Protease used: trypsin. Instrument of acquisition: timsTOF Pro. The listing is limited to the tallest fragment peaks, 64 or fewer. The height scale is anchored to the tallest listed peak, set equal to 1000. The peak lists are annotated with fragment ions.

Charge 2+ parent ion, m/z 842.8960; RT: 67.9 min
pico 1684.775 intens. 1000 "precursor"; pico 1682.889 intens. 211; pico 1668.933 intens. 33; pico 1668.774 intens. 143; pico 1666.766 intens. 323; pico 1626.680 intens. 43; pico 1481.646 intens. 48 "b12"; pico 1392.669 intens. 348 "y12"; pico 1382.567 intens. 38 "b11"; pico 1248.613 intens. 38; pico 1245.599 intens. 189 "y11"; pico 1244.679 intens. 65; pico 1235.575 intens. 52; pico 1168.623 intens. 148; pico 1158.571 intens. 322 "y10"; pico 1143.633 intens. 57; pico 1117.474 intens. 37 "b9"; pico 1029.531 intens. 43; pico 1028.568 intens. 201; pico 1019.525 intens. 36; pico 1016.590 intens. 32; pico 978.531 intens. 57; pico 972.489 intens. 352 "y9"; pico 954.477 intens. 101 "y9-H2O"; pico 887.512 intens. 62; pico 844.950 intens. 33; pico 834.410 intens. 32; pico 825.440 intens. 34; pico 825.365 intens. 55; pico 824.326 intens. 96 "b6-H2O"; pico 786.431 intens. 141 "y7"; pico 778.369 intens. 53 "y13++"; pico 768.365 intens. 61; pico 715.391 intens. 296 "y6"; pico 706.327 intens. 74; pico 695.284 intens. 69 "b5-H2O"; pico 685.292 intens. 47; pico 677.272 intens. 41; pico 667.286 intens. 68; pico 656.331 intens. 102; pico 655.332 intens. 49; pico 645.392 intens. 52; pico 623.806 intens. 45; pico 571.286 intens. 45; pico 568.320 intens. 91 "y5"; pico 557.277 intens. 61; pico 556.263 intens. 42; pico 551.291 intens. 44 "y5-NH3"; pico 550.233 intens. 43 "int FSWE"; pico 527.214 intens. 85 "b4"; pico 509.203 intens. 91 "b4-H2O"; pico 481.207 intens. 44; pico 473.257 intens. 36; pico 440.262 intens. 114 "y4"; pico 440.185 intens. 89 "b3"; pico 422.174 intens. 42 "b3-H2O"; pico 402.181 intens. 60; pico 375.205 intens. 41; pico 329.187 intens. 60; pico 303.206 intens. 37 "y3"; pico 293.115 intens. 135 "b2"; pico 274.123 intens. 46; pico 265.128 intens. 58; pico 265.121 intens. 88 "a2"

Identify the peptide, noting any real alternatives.
EYFSWEGAFQHVGK
Confidence: 99%

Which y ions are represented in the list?
y3, y4, y5, y6, y7, y9, y10, y11, y12 and y13.

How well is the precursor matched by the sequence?
By calculation the m/z is 842.8914, which means an error of +5.5 ppm.

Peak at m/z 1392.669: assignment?
m/z 1392.669 is identified as y12, representing the last 12 residues (FSWEGAFQHVGK), charge 1+.

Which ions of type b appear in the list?
b2, b3, b4, b9, b11 and b12.